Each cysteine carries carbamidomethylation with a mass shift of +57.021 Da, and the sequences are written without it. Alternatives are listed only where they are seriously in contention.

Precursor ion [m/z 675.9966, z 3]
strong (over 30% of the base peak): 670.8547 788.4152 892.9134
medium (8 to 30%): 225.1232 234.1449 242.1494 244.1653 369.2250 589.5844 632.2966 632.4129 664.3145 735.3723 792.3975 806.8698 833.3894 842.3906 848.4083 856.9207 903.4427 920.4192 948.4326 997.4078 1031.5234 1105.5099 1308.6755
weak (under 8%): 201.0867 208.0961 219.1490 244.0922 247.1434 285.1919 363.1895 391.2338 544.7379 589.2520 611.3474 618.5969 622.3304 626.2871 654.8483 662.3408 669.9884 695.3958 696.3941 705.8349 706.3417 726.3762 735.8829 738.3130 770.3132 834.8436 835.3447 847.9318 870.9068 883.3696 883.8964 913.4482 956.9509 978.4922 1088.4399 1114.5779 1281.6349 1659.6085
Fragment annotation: y16^2 (892.9134); y7 (788.4152); y14^2 (806.8698); b2 (242.1494); y15^2 (842.3906); y2 (234.1449); y17-NH3^2 (948.4326); y8 (903.4427); b2-NH3 (225.1232); y15-H2O^2 (833.3894); b10-H2O (1105.5099); y3 (363.1895); y12^2+i (706.3417); y12^2 (705.8349); y17^2 (956.9509); precursor-H2O^3 (669.9884); y11 (1281.6349)
Leading candidate: LQTASDESYKDPTNIQ[Deamidated]SK (prob. 95%); LQTASDESYKDPTN[Deamidated]IQSK (prob. 5%)
Positional isomers that this scan does not fully resolve.
Modified residues: deamidation on Q16
Formula: C85H136N22O35
Calculated mass: 2024.9538 Da
Error: +7.0 ppm
Intensity explained: 40%
Residues whose order the peaks leave open: S5-D6, S8-K10, P12-I15, S17-K18

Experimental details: Taxon: Homo sapiens. The sample: run type: fraction series; material: cell lysate tryptic digest; method: 2D SCX-RP UHPLC-MS/MS, long gradients; fraction: SCX 50 mM salt step. Digestion protease: trypsin. Spectra were acquired by HCD fragmentation.